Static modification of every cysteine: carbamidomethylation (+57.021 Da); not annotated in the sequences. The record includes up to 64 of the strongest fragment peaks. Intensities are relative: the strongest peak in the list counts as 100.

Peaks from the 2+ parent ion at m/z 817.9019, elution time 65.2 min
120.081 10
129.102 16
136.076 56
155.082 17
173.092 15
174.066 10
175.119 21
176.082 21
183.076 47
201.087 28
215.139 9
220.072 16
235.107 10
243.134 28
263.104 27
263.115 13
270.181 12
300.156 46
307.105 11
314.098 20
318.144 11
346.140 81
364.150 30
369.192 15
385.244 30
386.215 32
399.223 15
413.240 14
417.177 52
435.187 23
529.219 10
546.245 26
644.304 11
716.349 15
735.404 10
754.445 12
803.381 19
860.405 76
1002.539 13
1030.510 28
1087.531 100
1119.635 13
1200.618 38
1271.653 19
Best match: [+42.0106]-SAYALGGLGSGICPNR
Posterior probability: 99%
Other candidates: none
Modified residues: acetylation on the N-terminus; Monoisotopic mass: 1633.7882 Da; Matched intensity: 67%; Bond coverage: 11 of 15; Source protein: Carbamoyl-phosphate synthase [ammonia], mitochondrial (CPS1, P31327); Protein's organism: Homo sapiens; Precursor neutral mass: 1633.789 Da; Order taken from the database: S1-A2, G7-L8, G11-I12, P14-N15
Fragment ions:
* 136.08 = immonium Y
* 173.09 = a2
* 175.12 = y1
* 183.08 = b2-H2O
* 201.09 = b2
* 235.11 = AY internal
* 346.14 = b3-H2O
* 364.15 = b3
* 369.19 = y3-NH3
* 386.22 = y3
* 417.18 = b4-H2O
* 435.19 = b4
* 529.22 = y4-NH3
* 546.25 = y4
* 644.30 = b7-H2O
* 716.35 = y6
* 803.38 = y7
* 860.41 = y8
* 1030.51 = y10
* 1087.53 = y11
* 1200.62 = y12
* 1271.65 = y13

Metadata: Taxonomy: Homo sapiens. Sample conditions: clinical group: histologically normal; time: fetal; material: liver; extract: basic reversed-phase peptide fractionation; method: basic reversed-phase fractionation, LTQ Orbitrap Elite; fraction: 21. The protease used was trypsin. Fragmentation | HCD.